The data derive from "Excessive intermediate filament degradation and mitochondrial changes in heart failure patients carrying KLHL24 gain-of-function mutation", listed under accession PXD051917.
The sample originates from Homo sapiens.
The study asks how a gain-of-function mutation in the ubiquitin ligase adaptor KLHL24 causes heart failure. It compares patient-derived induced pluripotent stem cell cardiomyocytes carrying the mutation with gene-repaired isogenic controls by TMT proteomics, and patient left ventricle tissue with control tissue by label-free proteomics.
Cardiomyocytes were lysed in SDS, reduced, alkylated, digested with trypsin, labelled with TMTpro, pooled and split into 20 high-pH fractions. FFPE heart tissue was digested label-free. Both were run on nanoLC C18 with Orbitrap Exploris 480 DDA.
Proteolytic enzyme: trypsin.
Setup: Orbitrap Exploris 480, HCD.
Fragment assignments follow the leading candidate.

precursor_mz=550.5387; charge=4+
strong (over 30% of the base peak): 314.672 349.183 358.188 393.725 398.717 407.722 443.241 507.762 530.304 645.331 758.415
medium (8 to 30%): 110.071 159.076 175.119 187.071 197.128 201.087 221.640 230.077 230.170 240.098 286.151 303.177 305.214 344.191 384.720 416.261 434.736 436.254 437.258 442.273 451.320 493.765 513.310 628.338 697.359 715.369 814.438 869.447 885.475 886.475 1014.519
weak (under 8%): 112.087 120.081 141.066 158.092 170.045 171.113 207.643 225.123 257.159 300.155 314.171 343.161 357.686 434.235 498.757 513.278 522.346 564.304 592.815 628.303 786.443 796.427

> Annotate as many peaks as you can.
{"110.07": "imm(H)", "112.09": "imm(R-NH3)", "158.09": "y1-NH3", "159.08": "internal AD-CO", "171.11": "internal VA", "175.12": "y1", "187.07": "internal AD", "201.09": "internal AE", "221.64": "b1 2+", "230.08": "internal DN", "257.16": "b2 2+", "286.15": "y2-NH3", "300.16": "internal VAE", "303.18": "y2", "305.21": "cleaved tag", "314.17": "internal AEL", "314.67": "b3 2+", "343.16": "internal IDN", "349.18": "b4-H2O 2+", "358.19": "b4 2+", "398.72": "b5-H2O 2+", "407.72": "b5 2+", "416.26": "y3", "434.24": "b6-H2O 2+", "434.74": "y7-H2O 2+", "442.27": "b1", "443.24": "b6 2+", "498.76": "b7-H2O 2+", "507.76": "b7 2+", "513.28": "y4-NH3", "513.31": "b2", "530.30": "y4", "564.30": "b8 2+", "592.82": "b9 2+", "628.30": "y5-NH3", "628.34": "b3", "645.33": "y5", "697.36": "b4-H2O", "715.37": "b4", "758.42": "y6", "786.44": "a5", "796.43": "b5-H2O", "814.44": "b5", "869.45": "y7-NH3", "885.48": "b6", "886.48": "y7", "1014.52": "b7"}

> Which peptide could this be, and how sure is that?
(tmtpro)-HADSVAELGEQIDNLQR [confident]

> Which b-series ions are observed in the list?
b1, b2, b3, b4, b5, b6, b7, b8 and b9.

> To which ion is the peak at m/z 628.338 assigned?
Peak at m/z 628.338, assigned b3: the first 3 residues (HAD), charge 1+.

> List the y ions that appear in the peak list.
y1, y2, y3, y4, y5, y6 and y7.

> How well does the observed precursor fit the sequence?
The theoretical m/z is 550.5386, which gives an error of +0.2 ppm.